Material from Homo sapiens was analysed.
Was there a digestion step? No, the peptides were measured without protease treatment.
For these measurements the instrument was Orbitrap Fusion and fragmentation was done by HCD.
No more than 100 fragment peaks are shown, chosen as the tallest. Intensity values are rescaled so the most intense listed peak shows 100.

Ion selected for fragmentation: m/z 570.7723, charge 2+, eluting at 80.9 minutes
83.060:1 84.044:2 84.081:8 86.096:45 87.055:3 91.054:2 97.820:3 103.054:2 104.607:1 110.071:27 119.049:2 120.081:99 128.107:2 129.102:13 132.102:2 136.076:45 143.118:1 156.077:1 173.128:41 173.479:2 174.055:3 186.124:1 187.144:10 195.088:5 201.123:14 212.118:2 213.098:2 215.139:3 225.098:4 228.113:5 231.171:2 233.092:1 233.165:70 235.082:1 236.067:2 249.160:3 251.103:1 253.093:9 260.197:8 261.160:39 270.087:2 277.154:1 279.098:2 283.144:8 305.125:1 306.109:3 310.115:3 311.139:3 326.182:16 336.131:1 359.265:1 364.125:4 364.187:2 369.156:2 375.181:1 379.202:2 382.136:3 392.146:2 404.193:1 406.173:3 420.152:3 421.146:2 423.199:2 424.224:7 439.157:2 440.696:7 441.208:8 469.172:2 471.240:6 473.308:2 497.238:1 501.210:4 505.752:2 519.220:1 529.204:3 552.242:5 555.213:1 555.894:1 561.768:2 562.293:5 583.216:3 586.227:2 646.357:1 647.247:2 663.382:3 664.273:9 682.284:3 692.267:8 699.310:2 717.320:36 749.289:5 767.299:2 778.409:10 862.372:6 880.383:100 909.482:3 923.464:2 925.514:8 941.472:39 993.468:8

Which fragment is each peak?
132.10: y1 +L
326.18: y3 +HG
441.21: y4 +D
717.32: y6 +FE
880.38: y7 +Y
440.70: y7++
993.47: y8 +L
497.24: y8++
261.16: b2 +FL
424.22: b3 +Y
423.20: y4-H2O
552.24: y5-H2O
699.31: y6-H2O
862.37: y7-H2O
233.17: a2
561.77: precursor-H2O++
195.09: int HG
225.10: int DH-CO
249.16: int LY-CO
253.09: int DH
277.15: int LY
283.14: int YF-CO
310.12: int DHG
311.14: int YF
364.13: int EDH-H2O
382.14: int EDH
392.15: int FED
439.16: int EDHG
529.20: int FEDH
84.04: Imm-E-H2O
86.10: Imm-L/I
110.07: Imm-H
120.08: Imm-F
136.08: Imm-Y

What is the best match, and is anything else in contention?
FLYFEDHGL [confident]

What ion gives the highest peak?
Identity of m/z 880.383: y7 - the last 7 residues (YFEDHGL), charge 1+.

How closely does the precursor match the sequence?
By calculation the m/z is 570.7717, which means an error of +1.1 ppm.